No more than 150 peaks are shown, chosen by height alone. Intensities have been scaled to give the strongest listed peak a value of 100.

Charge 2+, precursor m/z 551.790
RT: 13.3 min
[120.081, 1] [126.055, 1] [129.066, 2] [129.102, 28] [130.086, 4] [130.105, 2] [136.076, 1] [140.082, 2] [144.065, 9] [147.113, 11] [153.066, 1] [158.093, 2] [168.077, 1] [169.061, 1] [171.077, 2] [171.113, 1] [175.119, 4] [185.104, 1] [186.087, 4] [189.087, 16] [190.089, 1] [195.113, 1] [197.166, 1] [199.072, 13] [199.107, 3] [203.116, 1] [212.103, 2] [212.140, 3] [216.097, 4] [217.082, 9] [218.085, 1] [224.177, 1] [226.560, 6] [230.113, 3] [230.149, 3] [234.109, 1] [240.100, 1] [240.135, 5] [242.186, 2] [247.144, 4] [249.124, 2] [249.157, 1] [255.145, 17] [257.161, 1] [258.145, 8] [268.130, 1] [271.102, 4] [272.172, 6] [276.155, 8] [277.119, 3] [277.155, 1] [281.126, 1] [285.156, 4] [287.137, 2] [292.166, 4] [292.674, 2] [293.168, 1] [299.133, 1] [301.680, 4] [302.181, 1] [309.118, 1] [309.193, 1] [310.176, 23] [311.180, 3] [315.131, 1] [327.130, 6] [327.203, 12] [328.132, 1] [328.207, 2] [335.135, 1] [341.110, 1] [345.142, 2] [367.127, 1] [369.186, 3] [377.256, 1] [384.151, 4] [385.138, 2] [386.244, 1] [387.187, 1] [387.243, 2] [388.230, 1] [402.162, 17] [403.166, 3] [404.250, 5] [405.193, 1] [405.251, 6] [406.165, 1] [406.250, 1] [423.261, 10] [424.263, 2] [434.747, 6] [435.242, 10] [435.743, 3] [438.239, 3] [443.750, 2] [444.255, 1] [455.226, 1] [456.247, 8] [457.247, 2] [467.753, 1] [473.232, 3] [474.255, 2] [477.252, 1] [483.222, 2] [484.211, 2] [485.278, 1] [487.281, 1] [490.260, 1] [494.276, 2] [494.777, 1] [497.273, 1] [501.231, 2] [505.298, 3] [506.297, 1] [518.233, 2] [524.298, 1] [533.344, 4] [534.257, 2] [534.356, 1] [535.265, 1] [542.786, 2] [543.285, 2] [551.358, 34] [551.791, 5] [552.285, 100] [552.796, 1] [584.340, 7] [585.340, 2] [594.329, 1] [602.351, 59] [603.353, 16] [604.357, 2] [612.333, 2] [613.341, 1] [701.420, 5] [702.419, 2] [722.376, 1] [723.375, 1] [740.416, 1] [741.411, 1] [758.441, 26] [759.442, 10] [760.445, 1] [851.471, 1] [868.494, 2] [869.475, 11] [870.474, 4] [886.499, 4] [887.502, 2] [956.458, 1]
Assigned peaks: 147.113 (y1), 276.155 (y2), 404.250 (y3), 505.298 (y4), 602.351 (y5), 301.680 (y5^2), 701.420 (y6), 758.441 (y7), 886.499 (y8), 443.750 (y8^2), 494.276 (y9^2), 217.082 (b2), 345.142 (b3), 402.162 (b4), 501.231 (b5), 129.102 (y1-H2O), 130.086 (y1-NH3), 258.145 (y2-H2O), 386.244 (y3-H2O), 584.340 (y5-H2O), 292.674 (y5-H2O^2), 868.494 (y8-H2O), 869.475 (y8-NH3), 434.747 (y8-H2O^2), 435.242 (y8-NH3^2), 199.072 (b2-H2O), 327.130 (b3-H2O), 384.151 (b4-H2O), 385.138 (b4-NH3), 483.222 (b5-H2O), 189.087 (a2), 542.786 (p-H2O^2), 551.791 (p^2), 158.093 (int QG-CO), 171.113 (int PT-CO), 186.087 (int QG), 199.107 (int PT), 212.103 (int TQ-H2O), 212.140 (int TK-H2O), 230.113 (int TQ), 230.149 (int TK), 285.156 (int QGV), 287.137 (int TQG), 309.193 (int PTK-H2O), 327.203 (int PTK), 456.247 (int PTKE), 130.105 (y1-H2O+i), 190.089 (a2+i), 218.085 (b2+i), 302.181 (y5^2+i), 328.132 (b3-H2O+i), 328.207 (int PTK+i), 403.166 (b4+i), 435.743 (y8-NH3^2+i), 444.255 (y8^2+i), 457.247 (int PTKE+i), 494.777 (y9^2+i), 506.297 (y4+i), 543.285 (p-H2O^2+i), 585.340 (y5-H2O+i), 603.353 (y5+i), 604.357 (y5+2i), 702.419 (y6+i), 759.442 (y7+i), 760.445 (y7+2i), 870.474 (y8-NH3+i), 887.502 (y8+i)
Candidate: DTQGVPTKEK
Estimated probability: 0.99
Modified residues: none
Theoretical neutral mass: 1101.5666 Da
Share of listed intensity explained: 55%
Bonds covered: 9 of 9
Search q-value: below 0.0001
Taxon: Fervidobacterium pennivorans
Observed mass: 1101.565 Da
Order taken from the database: none

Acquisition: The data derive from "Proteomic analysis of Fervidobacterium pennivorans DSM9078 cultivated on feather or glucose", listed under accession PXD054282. The material is from Fervidobacterium pennivorans DSM 9078. Experimental condition: strain: DSM 9078; genome: CP003260. Digest: trypsin. The spectra were recorded on Orbitrap Exploris 480.